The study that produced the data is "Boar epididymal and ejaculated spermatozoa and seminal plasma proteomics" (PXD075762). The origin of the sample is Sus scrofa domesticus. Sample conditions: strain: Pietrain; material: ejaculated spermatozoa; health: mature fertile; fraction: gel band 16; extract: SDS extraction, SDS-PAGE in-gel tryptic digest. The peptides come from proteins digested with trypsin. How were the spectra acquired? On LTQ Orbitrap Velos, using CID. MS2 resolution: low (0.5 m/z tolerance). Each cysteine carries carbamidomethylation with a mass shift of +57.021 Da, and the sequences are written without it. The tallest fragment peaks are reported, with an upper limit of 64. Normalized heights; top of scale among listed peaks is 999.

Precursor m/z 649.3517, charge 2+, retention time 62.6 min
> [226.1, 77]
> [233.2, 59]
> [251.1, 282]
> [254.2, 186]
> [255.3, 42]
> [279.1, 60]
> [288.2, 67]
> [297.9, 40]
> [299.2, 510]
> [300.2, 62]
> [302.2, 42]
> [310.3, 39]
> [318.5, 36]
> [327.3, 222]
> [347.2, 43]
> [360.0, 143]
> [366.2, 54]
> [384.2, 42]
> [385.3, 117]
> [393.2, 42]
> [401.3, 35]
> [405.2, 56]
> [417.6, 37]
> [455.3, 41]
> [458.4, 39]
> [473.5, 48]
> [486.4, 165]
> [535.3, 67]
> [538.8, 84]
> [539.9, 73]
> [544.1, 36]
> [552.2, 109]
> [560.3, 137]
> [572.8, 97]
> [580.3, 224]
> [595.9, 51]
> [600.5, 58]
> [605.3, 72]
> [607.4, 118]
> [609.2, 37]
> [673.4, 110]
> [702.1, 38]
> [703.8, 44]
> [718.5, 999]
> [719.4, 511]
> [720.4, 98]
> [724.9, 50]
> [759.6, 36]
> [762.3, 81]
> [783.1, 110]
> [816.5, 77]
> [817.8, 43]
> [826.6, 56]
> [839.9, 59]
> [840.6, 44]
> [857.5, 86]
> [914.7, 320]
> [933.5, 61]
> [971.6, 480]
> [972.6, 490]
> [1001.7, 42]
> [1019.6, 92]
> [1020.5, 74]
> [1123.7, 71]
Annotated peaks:
y2 +IR: 288.2
y3 +L: 401.3
y4 +G: 458.4
y6 +PY: 718.5
y6^2: 360.0
y8 +PV: 914.7
y9 +G: 971.6
y9^2: 486.4
b2 +YY: 327.3
b3 +G: 384.2
b5 +PV: 580.3
b7 +PY: 840.6
b10 +GLI: 1123.7
b3-H2O: 366.2
a2: 299.2
y6 isotope: 719.4
Interpretation: YYGPVPYGLIR - secure
Formula: C64H92N14O15
Calculated monoisotopic mass: 1296.6867 Da
Mass error: +1.7 ppm
Intensity explained: 50%
Bonds covered: 7 of 10
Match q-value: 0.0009
Protein: Mitochondrial inner membrane protease subunit (IMMP1L, A0A4X1SXC1)
Residues: 147-157
Organism: Sus scrofa
Precursor neutral mass: 1296.689 Da